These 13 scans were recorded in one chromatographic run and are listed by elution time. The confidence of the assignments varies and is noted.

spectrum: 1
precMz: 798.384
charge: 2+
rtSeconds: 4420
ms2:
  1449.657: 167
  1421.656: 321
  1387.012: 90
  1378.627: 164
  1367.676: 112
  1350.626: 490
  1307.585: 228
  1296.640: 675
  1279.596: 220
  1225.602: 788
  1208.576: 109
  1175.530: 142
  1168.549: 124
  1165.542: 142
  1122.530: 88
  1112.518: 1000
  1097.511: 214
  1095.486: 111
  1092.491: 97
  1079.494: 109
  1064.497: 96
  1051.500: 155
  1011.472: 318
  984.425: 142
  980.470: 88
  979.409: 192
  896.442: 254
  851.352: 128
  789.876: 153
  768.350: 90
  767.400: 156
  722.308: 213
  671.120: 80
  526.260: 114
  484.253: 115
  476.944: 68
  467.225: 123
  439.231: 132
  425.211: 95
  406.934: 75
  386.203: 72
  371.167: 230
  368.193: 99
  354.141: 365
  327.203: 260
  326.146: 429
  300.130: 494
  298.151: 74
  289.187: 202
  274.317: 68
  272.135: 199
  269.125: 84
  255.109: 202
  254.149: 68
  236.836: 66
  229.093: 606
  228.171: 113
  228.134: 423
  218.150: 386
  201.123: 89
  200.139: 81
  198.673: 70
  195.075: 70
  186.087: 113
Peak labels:
218.150: y2 +AK
289.187: y3 +A
1011.472: y9
1112.518: y10 +T
1225.602: y11 +L
1296.640: y12 +A
1367.676: y13 +A
229.093: b3 +GGN
300.130: b4 +A
371.167: b5 +A
484.253: b6 +L
722.308: b8 +TD[+21.9819]
851.352: b9 +E
979.409: b10 +Q
1092.491: b11 +L
1307.585: b13 +TN
1378.627: b14 +A
1449.657: b15 +A
200.139: y2-18
201.123: y2-17
386.203: y4-17
1095.486: y10-17
1208.576: y11-17
354.141: b5-17
467.225: b6-17
1175.530: b12-18
272.135: a4
1064.497: a11
1279.596: a13
1350.626: a14
1421.656: a15
789.876: precursor-17(2+)
186.087: internal-NA
Suggested sequence: GGNAALTDEQLTNAAK with a sodium ion in place of a proton (+21.982 Da) (unlocalised) (highly likely, 90%)

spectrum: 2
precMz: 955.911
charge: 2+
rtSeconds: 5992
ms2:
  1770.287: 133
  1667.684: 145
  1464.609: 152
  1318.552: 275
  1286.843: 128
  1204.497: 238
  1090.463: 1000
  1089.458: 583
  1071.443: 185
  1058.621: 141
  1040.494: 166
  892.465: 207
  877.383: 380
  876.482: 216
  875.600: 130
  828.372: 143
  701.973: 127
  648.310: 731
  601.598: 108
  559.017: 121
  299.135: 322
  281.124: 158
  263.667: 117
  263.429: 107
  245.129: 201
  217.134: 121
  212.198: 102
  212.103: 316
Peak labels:
648.310: y5
877.383: y7 +ND
1089.458: y9 +PD
1464.609: y12 +FNN
245.129: b2 +FP
1071.443: y9-18
217.134: a2
281.124: internal-PNS-18
299.135: internal-PNS
1090.463: y9 iso1
Suggested sequence: FPNSFNNPDNDGTWER with an M+1 precursor (highly likely, 90%)

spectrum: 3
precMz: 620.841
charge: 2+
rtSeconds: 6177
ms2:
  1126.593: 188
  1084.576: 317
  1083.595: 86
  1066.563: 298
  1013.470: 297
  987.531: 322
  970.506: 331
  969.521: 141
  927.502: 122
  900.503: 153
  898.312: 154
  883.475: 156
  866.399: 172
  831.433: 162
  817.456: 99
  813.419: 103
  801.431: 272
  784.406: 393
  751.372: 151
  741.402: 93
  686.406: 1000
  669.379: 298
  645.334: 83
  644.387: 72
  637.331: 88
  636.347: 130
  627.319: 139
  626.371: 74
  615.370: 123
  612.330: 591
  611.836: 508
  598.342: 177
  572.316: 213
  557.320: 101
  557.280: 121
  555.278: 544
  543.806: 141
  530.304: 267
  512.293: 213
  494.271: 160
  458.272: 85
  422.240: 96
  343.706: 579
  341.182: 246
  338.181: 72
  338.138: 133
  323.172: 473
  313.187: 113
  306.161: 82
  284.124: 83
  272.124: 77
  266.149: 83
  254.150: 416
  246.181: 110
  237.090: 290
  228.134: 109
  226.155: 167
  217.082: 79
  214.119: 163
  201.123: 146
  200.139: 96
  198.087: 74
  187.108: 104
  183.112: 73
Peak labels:
615.370: y6
686.406: y7 +A
343.706: y7(2+)
801.431: y8 +D
900.503: y9 +V
987.531: y10 +S
494.271: y10(2+)
543.806: y11(2+) +V
572.316: y12(2+) +G
254.150: b3 +PGV
341.182: b4 +S
555.278: b6 +VD
1066.563: b12
598.342: y6-17
669.379: y7-17
784.406: y8-17
883.475: y9-17
969.521: y10-18
970.506: y10-17
1126.593: y12-17
323.172: b4-18
422.240: b5-18
226.155: a3
313.187: a4
611.836: precursor-18(2+)
612.330: precursor-17(2+)
187.108: internal-VS
228.134: internal-GGL
Suggested sequence: PGVSVDAGGGLRR (almost certain, 99%)

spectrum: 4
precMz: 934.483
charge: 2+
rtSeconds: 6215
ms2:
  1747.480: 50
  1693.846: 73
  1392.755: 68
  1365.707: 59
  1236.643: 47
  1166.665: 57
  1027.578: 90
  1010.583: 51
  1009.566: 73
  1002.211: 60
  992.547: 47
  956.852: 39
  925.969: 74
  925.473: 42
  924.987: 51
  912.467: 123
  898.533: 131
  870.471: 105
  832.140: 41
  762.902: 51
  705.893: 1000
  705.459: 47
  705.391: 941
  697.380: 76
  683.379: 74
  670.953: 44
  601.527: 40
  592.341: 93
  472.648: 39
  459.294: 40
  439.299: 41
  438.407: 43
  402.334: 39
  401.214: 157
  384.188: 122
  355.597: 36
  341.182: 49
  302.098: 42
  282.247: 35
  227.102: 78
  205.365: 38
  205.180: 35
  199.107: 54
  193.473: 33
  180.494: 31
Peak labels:
401.214: y3 +PER
898.533: y8
1027.578: y9 +E
592.341: y10(2+) +R
705.391: y12(2+) +PE
762.902: y13(2+) +D
1365.707: b13
384.188: y3-17
1009.566: y9-18
1166.665: y10-17
1392.755: y12-17
1693.846: y15-17
924.987: precursor-18(2+)
925.473: precursor-17(2+)
199.107: internal-TP
227.102: internal-PE
302.098: internal-GED
705.893: y12(2+) iso1
925.969: precursor-17(2+) iso1
Suggested sequence: GVGEDPEREGLLLTPER with an M+1 precursor (highly likely, 90%)

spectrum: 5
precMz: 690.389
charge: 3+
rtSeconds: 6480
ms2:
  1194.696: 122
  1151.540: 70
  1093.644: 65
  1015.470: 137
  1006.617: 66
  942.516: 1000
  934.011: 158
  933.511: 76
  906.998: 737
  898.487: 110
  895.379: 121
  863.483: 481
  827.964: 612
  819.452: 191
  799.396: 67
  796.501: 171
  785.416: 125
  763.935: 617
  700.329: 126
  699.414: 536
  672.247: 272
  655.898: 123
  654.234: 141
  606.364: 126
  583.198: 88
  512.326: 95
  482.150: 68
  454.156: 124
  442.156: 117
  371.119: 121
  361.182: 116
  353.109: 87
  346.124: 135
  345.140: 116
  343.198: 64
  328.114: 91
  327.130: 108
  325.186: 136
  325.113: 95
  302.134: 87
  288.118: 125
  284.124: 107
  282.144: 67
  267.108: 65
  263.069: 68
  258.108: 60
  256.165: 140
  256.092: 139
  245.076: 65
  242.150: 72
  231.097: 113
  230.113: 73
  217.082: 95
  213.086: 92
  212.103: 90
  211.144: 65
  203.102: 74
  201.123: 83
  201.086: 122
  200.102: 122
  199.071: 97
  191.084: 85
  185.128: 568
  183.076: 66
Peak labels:
796.501: y7
512.326: y9(2+) +AR
606.364: y11(2+) +TS
655.898: y12(2+) +V
699.414: y13(2+) +S
763.935: y14(2+) +E
827.964: y15(2+) +Q
863.483: y16(2+) +A
906.998: y17(2+) +S
942.516: y18(2+) +A
185.128: b2 +AL
256.165: b3 +A
343.198: b4 +S
1006.617: y9-17
1093.644: y10-17
1194.696: y11-17
819.452: y15-17(2+)
898.487: y17-17(2+)
933.511: y18-18(2+)
934.011: y18-17(2+)
325.186: b4-18
199.071: internal-ES-18
200.102: internal-AQ
201.123: internal-VT
211.144: internal-PL
212.103: internal-ASA-18
217.082: internal-ES
230.113: internal-ASA
258.108: internal-QE
327.130: internal-QES-18
345.140: internal-QES
Suggested sequence: ALASAQESVTSARPLIAQVR with an M+1 precursor (almost certain, 99%)

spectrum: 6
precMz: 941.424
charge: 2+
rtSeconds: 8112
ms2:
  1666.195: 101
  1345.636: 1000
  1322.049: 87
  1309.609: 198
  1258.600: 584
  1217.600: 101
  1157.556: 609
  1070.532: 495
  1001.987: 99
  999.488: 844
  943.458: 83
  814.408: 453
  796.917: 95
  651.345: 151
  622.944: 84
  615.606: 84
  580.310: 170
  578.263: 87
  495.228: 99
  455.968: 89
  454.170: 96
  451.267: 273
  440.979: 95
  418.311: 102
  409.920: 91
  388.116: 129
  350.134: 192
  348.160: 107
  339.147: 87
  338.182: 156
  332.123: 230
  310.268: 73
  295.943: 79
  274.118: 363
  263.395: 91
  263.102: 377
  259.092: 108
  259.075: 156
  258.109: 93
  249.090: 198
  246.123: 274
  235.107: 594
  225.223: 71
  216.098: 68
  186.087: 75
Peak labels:
338.182: y2 +YR
451.267: y3 +L
580.310: y4 +E
651.345: y5 +A
814.408: y6 +Y
999.488: y8 +GQ
1070.532: y9 +A
1157.556: y10 +S
1258.600: y11 +T
1345.636: y12 +S
263.102: b2 +DF
350.134: b3 +S
332.123: b3-18
235.107: a2
186.087: internal-GQ
216.098: internal-SAG
246.123: internal-SW-28
274.118: internal-SW
Suggested sequence: DFSWSTSAGQYAELYR with an M+1 precursor (almost certain, 99%)

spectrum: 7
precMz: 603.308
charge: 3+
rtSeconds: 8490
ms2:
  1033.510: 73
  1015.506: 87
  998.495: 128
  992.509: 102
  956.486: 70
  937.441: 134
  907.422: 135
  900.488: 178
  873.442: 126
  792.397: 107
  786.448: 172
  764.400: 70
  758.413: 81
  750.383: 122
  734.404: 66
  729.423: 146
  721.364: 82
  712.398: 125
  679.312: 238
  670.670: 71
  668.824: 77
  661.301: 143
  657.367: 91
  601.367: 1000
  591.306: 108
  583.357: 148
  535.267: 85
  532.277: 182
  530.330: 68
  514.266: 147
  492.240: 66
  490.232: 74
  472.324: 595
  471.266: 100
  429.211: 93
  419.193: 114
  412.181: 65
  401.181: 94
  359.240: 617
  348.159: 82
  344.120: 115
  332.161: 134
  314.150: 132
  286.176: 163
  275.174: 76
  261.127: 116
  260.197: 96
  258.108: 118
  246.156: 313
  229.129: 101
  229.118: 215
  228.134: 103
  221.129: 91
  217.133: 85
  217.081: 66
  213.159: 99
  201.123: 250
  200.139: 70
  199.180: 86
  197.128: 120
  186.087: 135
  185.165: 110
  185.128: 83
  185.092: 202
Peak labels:
246.156: y2 +AR
359.240: y3 +L
472.324: y4 +I
601.367: y5 +E
729.423: y6 +Q
786.448: y7 +G
900.488: y8 +N
1015.506: y9 +D
185.092: b2 +SP
332.161: b3 +F
419.193: b4 +S
532.277: b5 +L
679.312: b6 +M[+15.9949]
792.397: b7 +L
907.422: b8 +D
229.129: y2-17
583.357: y5-18
712.398: y6-17
998.495: y9-17
314.150: b3-18
401.181: b4-18
514.266: b5-18
661.301: b6-18
764.400: a7
185.128: internal-LA
186.087: internal-GQ
201.123: internal-SL
229.118: internal-LD
258.108: internal-QE
261.127: internal-LM[+15.9949]
348.159: internal-SLM[+15.9949]
Suggested sequence: SPFSLM[+15.9949]LDNGQEILAR with an M+1 precursor (almost certain, 99%)

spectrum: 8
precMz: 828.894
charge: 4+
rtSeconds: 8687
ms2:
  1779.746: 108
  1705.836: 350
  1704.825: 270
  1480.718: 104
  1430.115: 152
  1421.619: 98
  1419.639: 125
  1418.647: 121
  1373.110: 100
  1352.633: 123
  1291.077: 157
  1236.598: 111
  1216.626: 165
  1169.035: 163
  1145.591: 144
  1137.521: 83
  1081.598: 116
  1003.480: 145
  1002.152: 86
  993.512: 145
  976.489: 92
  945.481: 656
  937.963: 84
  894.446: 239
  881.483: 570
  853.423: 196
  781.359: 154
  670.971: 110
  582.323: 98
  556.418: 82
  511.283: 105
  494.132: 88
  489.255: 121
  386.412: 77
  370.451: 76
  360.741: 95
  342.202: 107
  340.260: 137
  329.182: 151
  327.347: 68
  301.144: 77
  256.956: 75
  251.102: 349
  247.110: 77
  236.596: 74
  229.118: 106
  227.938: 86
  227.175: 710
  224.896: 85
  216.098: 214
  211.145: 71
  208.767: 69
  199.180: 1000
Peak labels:
489.255: y3 +WQR
781.359: y5 +YE
894.446: y6 +L
993.512: y7 +V
1236.598: y9 +NE
1705.836: y13
853.423: y13(2+)
1003.480: y15(2+) +YH
1169.035: y18(2+) +SED
1291.077: y20(2+) +DE
1430.115: y22(2+) +DY
227.175: b2 +II
340.260: b3 +L
301.144: y4-17(2+)
976.489: y7-17
1421.619: y22-17(2+)
199.180: a2
229.118: internal-LD
342.202: internal-LLD
Suggested sequence: IILLDYDESEDYHPQ[+0.9840]KDNEVLYEWQR with an M+1 precursor (about even, 40%); IILLDYDESEDYHPQKDNEVLYEWQR with an M+2 precursor (less likely, 30%); IILLDYDESEDYHPQKDN[+0.9840]EVLYEWQR with an M+1 precursor (less likely, 20%)
The 1 Da shift has two readings: isotope or deamidation.

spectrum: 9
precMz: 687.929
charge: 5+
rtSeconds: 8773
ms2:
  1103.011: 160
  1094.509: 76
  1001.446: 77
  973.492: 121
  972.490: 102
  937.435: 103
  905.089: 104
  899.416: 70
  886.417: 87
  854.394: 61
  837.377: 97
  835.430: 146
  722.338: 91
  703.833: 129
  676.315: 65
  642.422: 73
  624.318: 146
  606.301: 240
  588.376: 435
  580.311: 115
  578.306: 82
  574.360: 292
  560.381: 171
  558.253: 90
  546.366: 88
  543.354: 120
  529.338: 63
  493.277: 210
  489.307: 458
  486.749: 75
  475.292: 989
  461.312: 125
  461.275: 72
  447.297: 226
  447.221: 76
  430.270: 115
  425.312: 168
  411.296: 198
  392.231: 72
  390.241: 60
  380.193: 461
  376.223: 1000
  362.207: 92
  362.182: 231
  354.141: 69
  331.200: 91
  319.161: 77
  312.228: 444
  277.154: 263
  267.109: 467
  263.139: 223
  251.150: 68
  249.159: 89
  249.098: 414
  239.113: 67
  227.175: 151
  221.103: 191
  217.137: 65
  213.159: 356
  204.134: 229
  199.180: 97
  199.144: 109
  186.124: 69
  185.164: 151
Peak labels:
204.134: y2 +GK
319.161: y3 +D
447.221: y4 +Q
835.430: y7 +FIQ
972.490: y8 +H
486.749: y8(2+)
1103.011: y19(2+)
905.089: y25(3+)
937.435: y26(3+) +P
267.109: b2 +EH
380.193: b3 +L
493.277: b4 +L
624.318: b5 +M
186.124: y2-18
558.253: y5-17
676.315: y11-17(2+)
249.098: b2-18
362.182: b3-18
606.301: b5-18
239.113: a2
354.141: internal-SHE
973.492: y8 iso1
Suggested sequence: EHLLMPGGGSLHPASHETVDQHMHFIQQDGK with an M+2 precursor (highly likely, 90%)

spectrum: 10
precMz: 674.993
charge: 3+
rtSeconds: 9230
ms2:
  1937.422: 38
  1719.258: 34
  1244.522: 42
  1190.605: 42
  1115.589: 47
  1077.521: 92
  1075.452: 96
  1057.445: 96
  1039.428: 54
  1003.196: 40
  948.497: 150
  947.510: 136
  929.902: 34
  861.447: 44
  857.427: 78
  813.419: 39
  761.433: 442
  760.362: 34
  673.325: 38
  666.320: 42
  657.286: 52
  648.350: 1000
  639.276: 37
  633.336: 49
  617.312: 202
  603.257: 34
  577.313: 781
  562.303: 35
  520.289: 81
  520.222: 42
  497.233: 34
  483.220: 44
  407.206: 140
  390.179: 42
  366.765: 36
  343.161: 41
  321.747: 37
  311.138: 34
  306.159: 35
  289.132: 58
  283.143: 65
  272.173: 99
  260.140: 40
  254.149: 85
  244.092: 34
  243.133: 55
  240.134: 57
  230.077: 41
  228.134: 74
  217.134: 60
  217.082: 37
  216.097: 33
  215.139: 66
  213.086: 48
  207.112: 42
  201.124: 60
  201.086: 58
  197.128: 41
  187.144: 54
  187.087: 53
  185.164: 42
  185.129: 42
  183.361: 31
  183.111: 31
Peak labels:
306.159: y2 +MR
407.206: y3 +T
520.289: y4 +I
577.313: y5 +G
648.350: y6 +A
761.433: y7 +L
947.510: y8 +W
228.134: b3 +GGL
657.286: b7
1075.452: b11
289.132: y2-17
390.179: y3-17
639.276: b7-18
1057.445: b11-18
185.129: internal-LA
187.144: internal-IT-28
197.128: internal-IT-18
201.086: internal-AE
215.139: internal-IT
217.082: internal-TD
230.077: internal-ND
343.161: internal-LND
Suggested sequence: GGLNDAETDTTWLAGITMR with an M+1 precursor (almost certain, 99%)

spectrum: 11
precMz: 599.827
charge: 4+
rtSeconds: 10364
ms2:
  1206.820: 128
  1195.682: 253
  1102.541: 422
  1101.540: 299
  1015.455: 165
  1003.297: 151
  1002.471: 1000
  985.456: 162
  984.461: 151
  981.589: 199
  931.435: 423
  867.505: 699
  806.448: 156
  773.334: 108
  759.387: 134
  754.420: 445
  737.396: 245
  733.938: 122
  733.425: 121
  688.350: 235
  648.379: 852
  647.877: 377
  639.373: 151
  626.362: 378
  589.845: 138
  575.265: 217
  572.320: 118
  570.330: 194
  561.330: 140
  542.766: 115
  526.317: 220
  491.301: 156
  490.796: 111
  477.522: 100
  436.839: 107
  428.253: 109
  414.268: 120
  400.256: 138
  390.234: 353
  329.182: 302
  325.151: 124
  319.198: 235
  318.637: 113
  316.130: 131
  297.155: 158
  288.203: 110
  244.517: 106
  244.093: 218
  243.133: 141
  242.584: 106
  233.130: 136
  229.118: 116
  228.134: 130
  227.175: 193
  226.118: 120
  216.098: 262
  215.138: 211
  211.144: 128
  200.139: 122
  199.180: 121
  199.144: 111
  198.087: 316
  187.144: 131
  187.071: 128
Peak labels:
319.198: y3 +TAK
390.234: y4 +A
626.362: y6 +HV
754.420: y7 +Q
867.505: y8 +L
490.796: y9(2+) +L
526.317: y10(2+) +A
1195.682: y12 +GS
647.877: y13(2+) +V
575.265: b4
688.350: b5 +L
759.387: b6 +A
931.435: b8 +DG
1002.471: b9 +A
1101.540: b10 +V
200.139: y2-18
737.396: y7-17
984.461: b9-18
542.766: b10-17(2+)
187.071: internal-AD
198.087: internal-GSA-18
199.144: internal-VV
199.180: internal-LL-28
215.138: internal-EL-28
216.098: internal-GSA
227.175: internal-LL
228.134: internal-GAV
243.133: internal-EL
244.093: internal-ADG
316.130: internal-WE
329.182: internal-GSAL
491.301: y9(2+) iso1
648.379: y13(2+) iso1
985.456: b9-18 iso1
1102.541: b10 iso1
Suggested sequence: KMWELADGAVVGSALLQHVATAK with an M+1 precursor (almost certain, 99%)

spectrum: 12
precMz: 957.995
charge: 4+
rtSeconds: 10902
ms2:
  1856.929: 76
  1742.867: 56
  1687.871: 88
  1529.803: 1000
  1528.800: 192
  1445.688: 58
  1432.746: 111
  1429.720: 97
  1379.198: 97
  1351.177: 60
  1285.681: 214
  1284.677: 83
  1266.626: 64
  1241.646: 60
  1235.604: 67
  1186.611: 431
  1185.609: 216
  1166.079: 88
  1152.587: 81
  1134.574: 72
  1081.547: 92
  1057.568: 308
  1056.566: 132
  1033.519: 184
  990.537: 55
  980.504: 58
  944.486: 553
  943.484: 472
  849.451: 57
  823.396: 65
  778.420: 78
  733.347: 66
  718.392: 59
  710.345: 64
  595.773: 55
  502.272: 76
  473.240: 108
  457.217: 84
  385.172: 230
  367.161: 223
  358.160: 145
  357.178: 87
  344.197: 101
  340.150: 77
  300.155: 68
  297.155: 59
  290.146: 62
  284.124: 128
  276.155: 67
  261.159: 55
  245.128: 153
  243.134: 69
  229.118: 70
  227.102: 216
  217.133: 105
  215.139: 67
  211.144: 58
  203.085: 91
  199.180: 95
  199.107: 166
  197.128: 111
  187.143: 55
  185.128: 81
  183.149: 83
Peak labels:
502.272: y5
778.420: y7 +YL
849.451: y8 +A
980.504: y9 +M
1081.547: y10 +T
1152.587: y11 +A
1266.626: y12 +N
1856.929: y17
1379.198: y26(2+)
1429.720: y27(2+) +T
203.085: b2 +AM
1185.609: b12
1134.574: y11-18
1186.611: b12 iso1
Suggested sequence: AMLEDIAILTGGTVISEEKGYKLENATMAYLGQAAR with an M+1 precursor (highly likely, 90%)

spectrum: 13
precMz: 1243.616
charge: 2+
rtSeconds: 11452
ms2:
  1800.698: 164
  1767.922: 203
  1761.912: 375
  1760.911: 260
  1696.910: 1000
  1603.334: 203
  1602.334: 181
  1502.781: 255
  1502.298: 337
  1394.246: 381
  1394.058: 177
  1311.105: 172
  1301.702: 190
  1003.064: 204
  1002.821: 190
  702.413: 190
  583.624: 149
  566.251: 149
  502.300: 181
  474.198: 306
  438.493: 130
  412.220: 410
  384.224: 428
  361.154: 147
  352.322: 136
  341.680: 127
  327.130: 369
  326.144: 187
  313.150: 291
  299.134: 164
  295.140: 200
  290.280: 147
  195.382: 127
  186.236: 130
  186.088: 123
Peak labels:
502.300: y4
702.413: y6 +SI
1760.911: y16
186.088: b2 +QG
1696.910: y16-64
326.144: b4-18
327.130: b4-17
474.198: b5-17
1761.912: y16 iso1
Suggested sequence: QGSAFYAPATSVVEM[+15.9949]VESIVLDR with an M+1 precursor (about even, 60%)

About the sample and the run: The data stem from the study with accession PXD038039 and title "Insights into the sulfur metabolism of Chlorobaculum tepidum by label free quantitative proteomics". The sample was taken from Chlorobaculum tepidum TLS. Conditions of this sample: material: whole cell lysate; time: 20 hours post incubation. Proteins were proteolysed with trypsin. Peptides were fragmented with HCD.